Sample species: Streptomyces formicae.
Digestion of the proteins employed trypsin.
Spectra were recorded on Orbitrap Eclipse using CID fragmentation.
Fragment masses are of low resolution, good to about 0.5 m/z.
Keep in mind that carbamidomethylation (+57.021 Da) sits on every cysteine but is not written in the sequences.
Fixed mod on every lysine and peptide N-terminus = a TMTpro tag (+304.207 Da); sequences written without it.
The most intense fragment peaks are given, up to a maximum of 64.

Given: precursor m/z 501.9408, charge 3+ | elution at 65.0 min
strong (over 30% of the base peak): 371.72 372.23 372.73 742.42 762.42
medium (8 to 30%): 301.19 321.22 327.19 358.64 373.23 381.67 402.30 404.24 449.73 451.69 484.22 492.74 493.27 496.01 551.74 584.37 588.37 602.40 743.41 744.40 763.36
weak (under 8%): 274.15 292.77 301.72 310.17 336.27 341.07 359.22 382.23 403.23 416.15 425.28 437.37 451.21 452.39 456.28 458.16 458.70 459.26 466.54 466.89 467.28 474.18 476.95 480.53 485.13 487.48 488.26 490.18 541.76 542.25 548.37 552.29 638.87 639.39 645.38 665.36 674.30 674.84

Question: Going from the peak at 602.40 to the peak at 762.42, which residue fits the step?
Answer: Between the peaks lies a gap of 160.02, matching cysteine (C) with carbamidomethylation, for which the residue mass is 160.03.

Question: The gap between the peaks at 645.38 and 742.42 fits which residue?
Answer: With a residue mass of 97.05, proline (P) matches the gap of 97.04.

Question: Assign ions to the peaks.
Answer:
* 274.15 = y2 +VR
* 402.30 = y3 +Q
* 588.37 = y4 +W
* 645.38 = y5 +G
* 742.42 = y6 +P
* 371.72 = y6^2+
* 451.69 = y7^2+ +C
* 404.24 = b1 +V
* 602.40 = b3 +PT
* 762.42 = b4 +C
* 551.74 = b7^2+ +PGW
* 493.27 = y8-18^2+
* 584.37 = b3-18
* 449.73 = b6-18^2+
* 496.01 = precursor-18^3+
* 743.41 = y6 isotope
* 763.36 = b4 isotope

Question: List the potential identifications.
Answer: VPTCPGWQVR [99%]

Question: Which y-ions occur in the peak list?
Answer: y2, y3, y4, y5, y6 and y7.

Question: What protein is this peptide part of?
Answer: Mycothiol-dependent maleylpyruvate isomerase metal-binding domain-containing protein (KY5_0860, A0A291Q2Y7), residues 33 to 42.